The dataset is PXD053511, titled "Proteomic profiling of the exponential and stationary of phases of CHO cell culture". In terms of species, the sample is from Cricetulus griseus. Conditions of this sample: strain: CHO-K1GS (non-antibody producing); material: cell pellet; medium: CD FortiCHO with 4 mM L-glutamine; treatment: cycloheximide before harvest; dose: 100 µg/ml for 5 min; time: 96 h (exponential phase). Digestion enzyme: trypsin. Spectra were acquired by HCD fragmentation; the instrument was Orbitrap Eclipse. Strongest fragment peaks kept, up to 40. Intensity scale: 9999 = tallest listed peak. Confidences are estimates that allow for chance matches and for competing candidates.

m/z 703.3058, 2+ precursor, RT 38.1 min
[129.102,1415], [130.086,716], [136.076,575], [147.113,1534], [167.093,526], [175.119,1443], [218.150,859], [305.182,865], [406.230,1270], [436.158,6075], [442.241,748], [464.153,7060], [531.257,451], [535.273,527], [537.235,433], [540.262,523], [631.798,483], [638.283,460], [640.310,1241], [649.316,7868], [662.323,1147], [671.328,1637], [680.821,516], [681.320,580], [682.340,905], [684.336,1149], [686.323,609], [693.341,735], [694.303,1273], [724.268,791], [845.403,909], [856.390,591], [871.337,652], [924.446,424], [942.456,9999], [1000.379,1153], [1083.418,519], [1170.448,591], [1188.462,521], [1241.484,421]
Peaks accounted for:
147.113 → y1 +K
218.150 → y2 +A
305.182 → y3 +S
406.230 → y4 +T
535.273 → y5 +E
682.340 → y6 +F
845.403 → y7 +Y
942.456 → y8 +P
540.262 → y9^2+ +H
464.153 → b5
724.268 → b7 +PY
871.337 → b8 +F
1000.379 → b9 +E
1188.462 → b11 +TS
129.102 → y1-H2O
130.086 → y1-NH3
924.446 → y8-H2O
531.257 → y9-H2O^2+
1083.418 → b10-H2O
1170.448 → b11-H2O
1241.484 → b12-H2O
436.158 → a5
694.303 → prec-H2O^2+
537.235 → int PYFE
638.283 → int PYFET
136.076 → immonium Y
Peptide call: DN[-17.0265]GGHPYFETSAK (confidence 0.70)